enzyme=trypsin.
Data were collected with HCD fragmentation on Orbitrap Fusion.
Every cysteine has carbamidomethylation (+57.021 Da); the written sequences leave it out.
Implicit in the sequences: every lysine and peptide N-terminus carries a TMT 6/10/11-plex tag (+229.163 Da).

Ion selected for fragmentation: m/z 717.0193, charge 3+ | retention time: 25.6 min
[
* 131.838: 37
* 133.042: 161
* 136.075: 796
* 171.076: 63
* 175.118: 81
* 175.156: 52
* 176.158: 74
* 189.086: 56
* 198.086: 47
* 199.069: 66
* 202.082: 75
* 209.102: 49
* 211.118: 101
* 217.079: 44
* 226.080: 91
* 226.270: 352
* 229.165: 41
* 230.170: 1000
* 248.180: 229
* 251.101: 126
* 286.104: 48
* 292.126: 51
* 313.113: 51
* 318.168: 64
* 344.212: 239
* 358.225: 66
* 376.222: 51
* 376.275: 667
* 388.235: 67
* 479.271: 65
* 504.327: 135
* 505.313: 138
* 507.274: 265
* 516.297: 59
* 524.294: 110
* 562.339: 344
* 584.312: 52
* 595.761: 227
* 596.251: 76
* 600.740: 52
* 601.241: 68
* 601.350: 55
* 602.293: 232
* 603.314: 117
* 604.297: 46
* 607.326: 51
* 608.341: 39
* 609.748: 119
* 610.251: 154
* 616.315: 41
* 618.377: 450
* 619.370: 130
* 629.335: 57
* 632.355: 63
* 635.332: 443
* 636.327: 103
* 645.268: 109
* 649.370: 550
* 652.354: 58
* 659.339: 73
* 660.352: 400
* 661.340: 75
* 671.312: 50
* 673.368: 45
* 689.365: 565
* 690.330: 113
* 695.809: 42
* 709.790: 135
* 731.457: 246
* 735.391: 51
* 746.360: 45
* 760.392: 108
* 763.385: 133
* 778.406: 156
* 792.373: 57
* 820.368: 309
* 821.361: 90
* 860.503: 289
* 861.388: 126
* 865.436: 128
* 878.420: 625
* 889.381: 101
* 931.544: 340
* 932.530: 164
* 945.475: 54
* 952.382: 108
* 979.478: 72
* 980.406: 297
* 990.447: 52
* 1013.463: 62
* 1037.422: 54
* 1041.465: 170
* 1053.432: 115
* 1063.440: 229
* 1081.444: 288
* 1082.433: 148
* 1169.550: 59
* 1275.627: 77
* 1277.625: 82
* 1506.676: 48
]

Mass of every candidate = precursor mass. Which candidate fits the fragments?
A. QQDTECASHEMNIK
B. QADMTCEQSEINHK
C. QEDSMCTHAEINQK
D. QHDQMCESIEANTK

Choose C, QEDSMCTHAEINQK. Matches among the b and y ions: 2 for A, 3 for B, 14 for C and 2 for D.

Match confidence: 99%
Peak labels:
ion	m/z
immonium C(cam)	133.042
whole tag	230.170
b1	358.225
y1	376.275
y2	504.327
b8-H2O^2	600.740
b8-NH3^2	601.241
y3-NH3	601.350
b3	602.293
b8^2	609.748
b8^2+i	610.251
y3	618.377
b9^2	645.268
b4-H2O	671.312
b10^2	709.790
y4	731.457
a5	792.373
b5	820.368
y5	860.503
y6	931.544
b6	980.406
b7-H2O	1063.440
b7	1081.444